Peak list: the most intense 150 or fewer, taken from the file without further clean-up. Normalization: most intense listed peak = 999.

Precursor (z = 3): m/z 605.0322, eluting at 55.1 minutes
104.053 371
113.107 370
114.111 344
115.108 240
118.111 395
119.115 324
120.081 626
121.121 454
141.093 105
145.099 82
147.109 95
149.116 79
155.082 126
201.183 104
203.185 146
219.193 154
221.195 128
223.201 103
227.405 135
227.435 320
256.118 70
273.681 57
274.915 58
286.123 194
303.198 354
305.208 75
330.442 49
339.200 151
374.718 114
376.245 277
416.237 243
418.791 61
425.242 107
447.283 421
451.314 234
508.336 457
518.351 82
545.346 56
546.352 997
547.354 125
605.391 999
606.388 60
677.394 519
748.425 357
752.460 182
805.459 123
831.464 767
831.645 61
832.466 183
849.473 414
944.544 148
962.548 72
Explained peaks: y(1) +K[iTRAQ8plex] (451.314), y(2) +G (508.336), y(3)++ +P (303.198), y(4) +F (752.460), b(1) +[iTRAQ8plex]-A (376.245), b(2) +A (447.283), b(3) +V (546.352), b(4) +M (677.394), b(5) +A (748.425), b(6) +T (849.473), b(7) +L (962.548), b(6)-H2O (831.464), b(7)-H2O (944.544), a(3) (518.351), int(PG) (155.082), Imm-M (104.053), tag ion (305.208), reporter ion (113.107), reporter ion (114.111), reporter ion (115.108), reporter ion (118.111), reporter ion (119.115), reporter ion (121.121), b(3) M+1 (547.354), b(6)-H2O M+1 (832.466)
Candidate peptides:
  [iTRAQ8plex]-AAVMATLVFPGK[iTRAQ8plex], probability 0.99
PTMs: an iTRAQ 8-plex tag on the N-terminus and an iTRAQ 8-plex tag on K12 | Elemental formula: C70[13C]14H141N19[15N]2O20S | Theoretical neutral mass: 1812.0793 Da | Precursor error: -2.5 ppm | Share of listed intensity explained: 65% | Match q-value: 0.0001 | Precursor neutral mass: 1812.075 Da

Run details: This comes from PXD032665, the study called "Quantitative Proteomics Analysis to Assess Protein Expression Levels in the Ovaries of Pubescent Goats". Sample organism: Capra hircus. Ovarian proteins extracted, trypsin digested, iTRAQ labelled and pooled; Easy-nLC 1200 C18 nano-LC (60 min gradient) coupled to Orbitrap Exploris 480, nano-ESI positive, data-dependent acquisition with HCD. The sample: strain: Anhui white goat; material: ovary; itraq mix: prepubertal and pubertal ovaries. The protease used was trypsin.